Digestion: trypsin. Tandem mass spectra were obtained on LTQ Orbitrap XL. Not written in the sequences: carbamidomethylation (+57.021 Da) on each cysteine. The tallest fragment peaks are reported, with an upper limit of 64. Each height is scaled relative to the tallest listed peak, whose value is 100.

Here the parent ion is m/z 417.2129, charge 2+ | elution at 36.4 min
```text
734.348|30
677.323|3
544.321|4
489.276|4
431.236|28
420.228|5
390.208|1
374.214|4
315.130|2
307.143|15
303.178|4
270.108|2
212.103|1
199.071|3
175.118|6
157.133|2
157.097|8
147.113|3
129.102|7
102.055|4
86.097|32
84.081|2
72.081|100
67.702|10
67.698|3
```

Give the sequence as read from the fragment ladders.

Precursor: m/z 417.2129; charge: 2+; neutral mass: 832.411 Da.

y ions read from the C-terminal end; the starting point is water plus a proton (19.018):
y1 147.113: +128.095 = K
y2 307.143: +160.030 = C(+57.02)
y3 420.228: +113.085 = L/I
y5 677.323: +257.095 = a mass that would fit C(+57.02) + P, or E + Q
y6 734.348: +57.025 = G
Subtract the last y ion from the whole peptide (MH+): 99.07 = V

From these steps alone: VG<gap 257.095>LCK. L is written for L/I.

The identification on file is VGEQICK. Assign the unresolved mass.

257.095 Da is EQ, whose residues add up to 257.101.
The whole peptide comes to 832.411 Da, against 832.411 measured.

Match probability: 0.99
Ions assigned:
147.113	y1
307.143	y2
420.228	y3
677.323	y5
734.348	y6
157.097	b2
129.102	a2
315.130	int. GEQ
72.081	imm V
84.081	imm K-NH3
86.097	imm L/I
102.055	imm E